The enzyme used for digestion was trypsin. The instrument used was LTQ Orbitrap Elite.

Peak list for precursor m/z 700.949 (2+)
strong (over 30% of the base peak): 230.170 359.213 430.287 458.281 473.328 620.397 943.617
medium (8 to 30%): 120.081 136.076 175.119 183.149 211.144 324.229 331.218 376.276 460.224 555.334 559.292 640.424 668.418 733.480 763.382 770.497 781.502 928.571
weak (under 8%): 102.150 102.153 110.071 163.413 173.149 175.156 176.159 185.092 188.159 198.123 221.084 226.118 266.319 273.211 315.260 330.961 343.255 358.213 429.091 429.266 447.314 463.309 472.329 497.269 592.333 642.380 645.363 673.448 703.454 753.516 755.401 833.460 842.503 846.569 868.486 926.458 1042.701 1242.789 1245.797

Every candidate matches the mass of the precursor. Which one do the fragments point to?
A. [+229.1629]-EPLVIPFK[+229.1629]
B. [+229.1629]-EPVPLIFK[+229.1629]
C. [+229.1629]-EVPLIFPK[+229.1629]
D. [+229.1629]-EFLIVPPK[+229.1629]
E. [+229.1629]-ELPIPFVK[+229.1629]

It is C, [+229.1629]-EVPLIFPK[+229.1629]. Matched b and y fragment ions: 8 for A, 6 for B, 12 for C, 5 for D and 3 for E.

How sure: 0.99
Assignments: F immonium (120.081), internal PL-CO (183.149), internal PL (211.144), cleaved tag (230.170), internal PLI (324.229), a(1) (331.218), internal IFP (358.213), b(1) (359.213), y(1) (376.276), a(2) (430.287), b(2) (458.281), y(2) (473.328), b(3) (555.334), y(3) (620.397), a(4) (640.424), b(4) (668.418), y(4) (733.480), b(5) (781.502), y(5) (846.569), b(6) (928.571), y(6) (943.617)